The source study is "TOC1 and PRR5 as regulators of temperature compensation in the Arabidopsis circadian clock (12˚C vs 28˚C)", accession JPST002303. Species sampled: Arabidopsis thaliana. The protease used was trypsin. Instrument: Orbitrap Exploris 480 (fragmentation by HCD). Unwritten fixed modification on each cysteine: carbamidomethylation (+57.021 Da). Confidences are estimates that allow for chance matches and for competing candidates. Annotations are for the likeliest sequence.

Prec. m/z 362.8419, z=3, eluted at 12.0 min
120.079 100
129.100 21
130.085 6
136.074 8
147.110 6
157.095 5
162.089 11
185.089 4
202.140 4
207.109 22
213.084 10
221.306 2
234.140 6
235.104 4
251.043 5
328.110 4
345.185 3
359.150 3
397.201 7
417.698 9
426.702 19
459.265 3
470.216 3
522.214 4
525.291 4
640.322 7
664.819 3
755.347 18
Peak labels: imm(F) (120.08), y1-H2O (129.10), y1-NH3 (130.09), imm(Y) (136.07), y1 (147.11), internal SP-CO (157.10), internal SP (185.09), a2 (207.11), internal PD (213.08), y2 (234.14), b2 (235.10), internal PDD (328.11), internal DDK (359.15), y3 (397.20), y7-H2O(2+) (417.70), y7(2+) (426.70), y8(2+) (470.22), internal DDKY (522.21), y4 (525.29), y5 (640.32), y6 (755.35)
Shortlist:
* FSPDDKYSK (0.99)
Mods: none
Calculated mass: 1085.5029 Da
Share of listed intensity explained: 90%
Backbone bonds with an ion: 8 of 8
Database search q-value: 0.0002
Precursor neutral mass: 1085.504 Da
Order not shown by the fragments: none